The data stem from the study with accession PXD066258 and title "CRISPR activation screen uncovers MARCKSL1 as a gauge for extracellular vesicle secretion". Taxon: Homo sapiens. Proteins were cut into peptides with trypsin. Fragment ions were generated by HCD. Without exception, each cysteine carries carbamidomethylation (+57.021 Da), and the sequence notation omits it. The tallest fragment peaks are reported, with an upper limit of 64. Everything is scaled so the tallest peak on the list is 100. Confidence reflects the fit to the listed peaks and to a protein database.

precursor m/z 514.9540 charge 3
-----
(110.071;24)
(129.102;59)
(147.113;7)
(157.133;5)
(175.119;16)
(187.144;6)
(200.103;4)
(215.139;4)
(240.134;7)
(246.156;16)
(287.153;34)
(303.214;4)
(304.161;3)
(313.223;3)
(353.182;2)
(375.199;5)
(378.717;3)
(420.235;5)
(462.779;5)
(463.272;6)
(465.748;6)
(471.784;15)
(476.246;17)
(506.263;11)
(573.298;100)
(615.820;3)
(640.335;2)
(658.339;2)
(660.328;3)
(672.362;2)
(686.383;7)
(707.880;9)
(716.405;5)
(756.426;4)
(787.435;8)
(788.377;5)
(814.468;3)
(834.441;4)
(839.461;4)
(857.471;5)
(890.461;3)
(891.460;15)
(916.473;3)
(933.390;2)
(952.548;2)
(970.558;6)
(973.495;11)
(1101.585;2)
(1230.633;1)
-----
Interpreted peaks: 175.119 -> y1, 246.156 -> y2, 375.199 -> y3, 476.246 -> y4, 573.298 -> y5, 287.153 -> y5 2+, 686.383 -> y6, 787.435 -> y7, 916.473 -> y8, 973.495 -> y9, 1101.585 -> y10, 1230.633 -> y11, 615.820 -> y11 2+, 672.362 -> y12 2+, 707.880 -> y13 2+, 313.223 -> b3, 756.426 -> b7, 378.717 -> b7 2+, 857.471 -> b8, 970.558 -> b9, 839.461 -> b8-H2O, 420.235 -> b8-H2O 2+, 952.548 -> b9-H2O, 187.144 -> internal TL-CO, 215.139 -> internal TL
Candidate: KAIEKGETLPTEAR, probability 99%
Modified residues: none | Molecular formula: C66H115N19O23 | Theoretical neutral mass: 1541.8413 Da | Precursor mass error: -0.7 ppm | Explained intensity: 58% | Protein match: 5'-3' exoribonuclease 1 (XRN1, Q8IZH2) | Residues: 114-127 | Stretches of unproven order: none